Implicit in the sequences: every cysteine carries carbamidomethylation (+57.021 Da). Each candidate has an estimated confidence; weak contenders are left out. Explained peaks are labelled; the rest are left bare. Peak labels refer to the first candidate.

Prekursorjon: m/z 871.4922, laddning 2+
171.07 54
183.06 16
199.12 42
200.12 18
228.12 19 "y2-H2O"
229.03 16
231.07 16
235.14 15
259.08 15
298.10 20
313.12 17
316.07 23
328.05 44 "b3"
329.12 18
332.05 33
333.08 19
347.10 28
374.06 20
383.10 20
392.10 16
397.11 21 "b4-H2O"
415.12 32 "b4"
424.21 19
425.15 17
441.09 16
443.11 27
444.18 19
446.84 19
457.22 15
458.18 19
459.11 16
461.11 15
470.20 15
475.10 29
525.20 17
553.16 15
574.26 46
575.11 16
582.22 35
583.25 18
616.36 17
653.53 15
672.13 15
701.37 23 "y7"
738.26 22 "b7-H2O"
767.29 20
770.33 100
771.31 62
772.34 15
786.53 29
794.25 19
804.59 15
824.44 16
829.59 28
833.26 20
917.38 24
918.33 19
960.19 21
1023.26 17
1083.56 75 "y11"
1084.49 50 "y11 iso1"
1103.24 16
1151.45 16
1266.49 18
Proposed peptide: VDISMLPIGDGITLAVK - 0.90
Chemical formula: C78H136N18O24S
Calculated monoisotopic mass: 1740.9696 Da
Precursor mass error: +0.2 ppm
Matched intensity: 18%
Bonds covered: 4 of 16
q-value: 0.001
Species: Trichodesmium erythraeum
Measured neutral mass: 1740.970 Da

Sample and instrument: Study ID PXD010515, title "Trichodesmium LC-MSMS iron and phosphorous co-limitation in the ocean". organism=Trichodesmium erythraeum IMS101. Recorded for this sample: strain: IMS101. Protease: trypsin. What were the spectra measured on? Orbitrap Fusion. Fragment tolerance: 0.5 m/z.